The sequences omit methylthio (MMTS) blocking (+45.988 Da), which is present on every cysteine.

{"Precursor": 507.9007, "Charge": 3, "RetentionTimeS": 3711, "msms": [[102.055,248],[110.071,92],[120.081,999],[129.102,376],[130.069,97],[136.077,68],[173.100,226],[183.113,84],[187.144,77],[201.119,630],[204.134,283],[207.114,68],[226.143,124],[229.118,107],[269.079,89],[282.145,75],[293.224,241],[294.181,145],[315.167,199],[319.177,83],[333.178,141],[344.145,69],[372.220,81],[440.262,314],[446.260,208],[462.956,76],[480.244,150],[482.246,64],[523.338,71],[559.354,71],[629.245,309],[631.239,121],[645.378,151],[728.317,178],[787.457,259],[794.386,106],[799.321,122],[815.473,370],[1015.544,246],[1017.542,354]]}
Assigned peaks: 204.13 is y(2) | 333.18 is y(3) | 480.24 is y(4) | 629.25 is y(5) | 728.32 is y(6) | 794.39 is b(7) | 129.10 is y(1)-H2O | 315.17 is y(3)-H2O | 183.11 is b(2)-NH3 | 102.06 is imm. E | 120.08 is imm. F
Rank 1: AKNFGFEVCFEGK
Match confidence: 90%
PTMs: only the fixed ones
Error: +0.7 ppm
Explained intensity: 40%
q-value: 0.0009
Measured neutral mass: 1520.680 Da
Order taken from the database: A1-E7, G12-K13

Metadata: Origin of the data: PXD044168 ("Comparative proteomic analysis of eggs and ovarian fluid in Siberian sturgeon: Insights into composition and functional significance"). The sample material stems from Acipenser baerii. Comparative proteomic study of eggs and ovarian fluid collected from the same five hormonally stimulated Siberian sturgeon females in the spawning season. The aim was to characterise the protein composition of both materials and identify differentially abundant proteins and their functions. Digestion was done with trypsin. MS instrument: Orbitrap Exploris 480.